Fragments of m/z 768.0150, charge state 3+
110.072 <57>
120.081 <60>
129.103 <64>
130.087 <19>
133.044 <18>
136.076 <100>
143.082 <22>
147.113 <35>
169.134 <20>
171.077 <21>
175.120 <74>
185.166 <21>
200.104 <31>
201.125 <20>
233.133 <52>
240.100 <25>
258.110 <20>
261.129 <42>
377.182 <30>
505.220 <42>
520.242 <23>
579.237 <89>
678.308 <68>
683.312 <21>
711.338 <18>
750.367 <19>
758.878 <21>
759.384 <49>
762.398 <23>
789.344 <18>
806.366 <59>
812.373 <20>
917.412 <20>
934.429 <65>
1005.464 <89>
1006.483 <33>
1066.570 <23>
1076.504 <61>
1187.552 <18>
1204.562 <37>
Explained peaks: 175.120 -> y1 +R, 377.182 -> y3 +S[Formyl]S, 579.237 -> y5 +SD, 678.308 -> y6 +V, 806.366 -> y7 +Q, 934.429 -> y8 +Q, 1005.464 -> y9 +A, 1076.504 -> y10 +A, 1204.562 -> y11 +Q, 261.129 -> b2 +M[Oxidation]L, 520.242 -> b5 +STA, 683.312 -> b6 +Y, 789.344 -> y7-NH3, 917.412 -> y8-NH3, 1187.552 -> y11-NH3, 233.133 -> a2, 143.082 -> AA internal, 200.104 -> AQ internal, 201.125 -> LS internal, 240.100 -> EQ-H2O internal, 258.110 -> EQ internal, 136.076 -> immonium Y
Top candidate: M[Oxidation]LSTAYEQSAQAAQQVSDS[Formyl]SR
Confidence: 0.40
Runners-up: M[Oxidation]LSTAYEQSAQAAQQVSDSS[Formyl]R (0.40); anything else (0.20)
These differ only in where the modification sits.
Protein's organism: Homo sapiens

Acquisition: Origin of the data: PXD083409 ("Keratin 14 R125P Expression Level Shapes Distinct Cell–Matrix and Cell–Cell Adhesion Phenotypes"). Source species: Homo sapiens. Conditions of this sample: material: integrin adhesion complexes from keratinocytes; time: 72 h culture; extract: DTBP-crosslinked integrin adhesion complex isolation, in-gel trypsin digestion. The protease used was trypsin. Recorded on Q Exactive HF.